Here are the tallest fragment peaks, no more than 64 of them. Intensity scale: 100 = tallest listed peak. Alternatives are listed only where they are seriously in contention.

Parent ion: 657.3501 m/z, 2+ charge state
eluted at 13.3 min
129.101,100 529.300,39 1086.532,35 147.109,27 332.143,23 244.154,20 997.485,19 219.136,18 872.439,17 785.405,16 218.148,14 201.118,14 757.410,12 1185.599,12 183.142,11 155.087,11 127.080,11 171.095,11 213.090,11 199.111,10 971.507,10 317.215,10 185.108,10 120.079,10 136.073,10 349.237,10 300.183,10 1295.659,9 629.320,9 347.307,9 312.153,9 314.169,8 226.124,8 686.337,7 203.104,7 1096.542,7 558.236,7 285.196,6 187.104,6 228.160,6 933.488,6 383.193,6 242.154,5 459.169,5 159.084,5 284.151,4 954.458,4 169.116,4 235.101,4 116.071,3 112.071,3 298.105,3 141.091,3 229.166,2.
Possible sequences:
1. KVDVDEVPDVAK (99%)
Modifications: none | Chemical formula: C57H96N14O21 | Precursor error: -1.4 ppm | Matched intensity: 32% | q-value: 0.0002 | Cleavage: one end was not made by the enzyme
Ions assigned:
129.101,100 [?] 529.300,39 [y(5)] 1086.532,35 [y(10)] 147.109,27 [?] 332.143,23 [?] 244.154,20 [?] 997.485,19 [b(9)] 219.136,18 [?] 872.439,17 [y(8)] 785.405,16 [b(7)] 218.148,14 [y(2)] 201.118,14 [?] 757.410,12 [y(7)] 1185.599,12 [y(11)] 183.142,11 [?] 155.087,11 [?] 127.080,11 [?] 171.095,11 [?] 213.090,11 [?] 199.111,10 [?] 971.507,10 [y(9)] 317.215,10 [y(3)] 185.108,10 [?] 120.079,10 [?] 136.073,10 [?] 349.237,10 [?] 300.183,10 [?] 1295.659,9 [?] 629.320,9 [?] 347.307,9 [?] 312.153,9 [?] 314.169,8 [int VDV] 226.124,8 [?] 686.337,7 [b(6)] 203.104,7 [?] 1096.542,7 [?] 558.236,7 [?] 285.196,6 [?] 187.104,6 [?] 228.160,6 [?] 933.488,6 [?] 383.193,6 [int PDVA] 242.154,5 [?] 459.169,5 [int DVDE] 159.084,5 [?] 284.151,4 [?] 954.458,4 [?] 169.116,4 [?] 235.101,4 [?] 116.071,3 [?] 112.071,3 [?] 298.105,3 [?] 141.091,3 [?] 229.166,2 [?].

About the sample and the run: Enzyme: trypsin.